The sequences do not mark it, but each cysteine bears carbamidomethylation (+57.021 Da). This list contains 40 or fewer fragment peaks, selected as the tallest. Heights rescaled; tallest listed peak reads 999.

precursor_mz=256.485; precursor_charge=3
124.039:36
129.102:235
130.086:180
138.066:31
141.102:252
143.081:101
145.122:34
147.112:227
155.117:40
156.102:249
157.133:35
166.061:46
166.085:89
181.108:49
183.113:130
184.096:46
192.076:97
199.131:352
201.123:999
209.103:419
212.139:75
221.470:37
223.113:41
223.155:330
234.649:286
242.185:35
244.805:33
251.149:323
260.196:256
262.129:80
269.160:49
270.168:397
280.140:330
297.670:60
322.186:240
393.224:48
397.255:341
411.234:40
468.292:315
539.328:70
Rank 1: DIAAHIK
Confidence in the match: secure
Runners-up: n/a
Modified residues: none | Chemical formula: C34H58N10O10 | Matched intensity: 79% | Cleavages seen: 5 of 6 | Neutral mass: 766.433 Da
Peak labels: y1 = 147.112, y2 = 260.196, y3 = 397.255, y3++ = 199.131, y4 = 468.292, y4++ = 234.649, y5 = 539.328, y5++ = 270.168, y1-H2O = 129.102, y1-NH3 = 130.086, y2-H2O = 242.185, a2 = 201.123, internal-AA = 143.081, internal-AH-CO = 181.108, internal-AH = 209.103, internal-HI-CO = 223.155, internal-HI = 251.149, internal-AAH = 280.140, internal-AHI = 322.186, internal-IAAH = 393.224

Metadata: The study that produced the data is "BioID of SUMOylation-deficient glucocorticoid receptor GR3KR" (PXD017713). The sample was prepared from Homo sapiens. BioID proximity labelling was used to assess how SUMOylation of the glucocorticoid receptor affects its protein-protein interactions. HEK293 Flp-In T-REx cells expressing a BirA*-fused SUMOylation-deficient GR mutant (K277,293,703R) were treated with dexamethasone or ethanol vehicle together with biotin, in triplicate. The sample: strain: Flp-In 293 T-REx; material: cells; genotype: BirA*-GR3KR SUMOylation-deficient glucocorticoid receptor (K277,293,703R), tetracycline-inducible; treatment: dexamethasone; time: 6 h; extract: Strep-Tactin biotin pull-down. The digest was prepared with trypsin. Fragmentation: HCD; instrument: LTQ Orbitrap Elite.